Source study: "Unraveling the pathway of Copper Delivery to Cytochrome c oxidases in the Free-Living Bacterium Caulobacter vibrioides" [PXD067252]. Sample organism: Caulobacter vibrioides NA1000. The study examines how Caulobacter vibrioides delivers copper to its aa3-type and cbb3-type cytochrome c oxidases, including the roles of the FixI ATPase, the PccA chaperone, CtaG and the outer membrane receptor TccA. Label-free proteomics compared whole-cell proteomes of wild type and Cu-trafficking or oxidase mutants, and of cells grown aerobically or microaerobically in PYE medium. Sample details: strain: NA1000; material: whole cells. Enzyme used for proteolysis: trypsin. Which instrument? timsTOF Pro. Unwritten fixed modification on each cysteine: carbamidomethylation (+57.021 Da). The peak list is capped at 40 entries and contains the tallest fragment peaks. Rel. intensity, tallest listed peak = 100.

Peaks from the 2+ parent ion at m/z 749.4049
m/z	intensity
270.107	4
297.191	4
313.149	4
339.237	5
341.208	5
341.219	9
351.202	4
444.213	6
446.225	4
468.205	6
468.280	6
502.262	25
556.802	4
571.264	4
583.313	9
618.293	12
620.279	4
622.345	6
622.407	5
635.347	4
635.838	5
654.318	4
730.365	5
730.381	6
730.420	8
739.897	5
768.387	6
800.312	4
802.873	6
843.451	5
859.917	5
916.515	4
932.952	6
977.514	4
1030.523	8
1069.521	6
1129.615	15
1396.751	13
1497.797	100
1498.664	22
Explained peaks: 730.420 [y8]; 1030.523 [y11 +DGQ]; 1396.751 [y15]; 468.280 [b5]; 583.313 [b6 +D]; 768.387 [b8 +GQ]; 351.202 [b4-H2O]; 1497.797 [prec]; 341.219 [int GAVL]
What it could be:
- TPGLVDGQGAVLASGR, 0.90
Modified residues: none; Theoretical neutral mass: 1496.7947 Da; Error: +0.4 ppm; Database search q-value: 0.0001; Protein match: Molybdate-binding protein (CCNA_00331, A0A0H3C4A9); Residues: 115-130; Taxon: Caulobacter vibrioides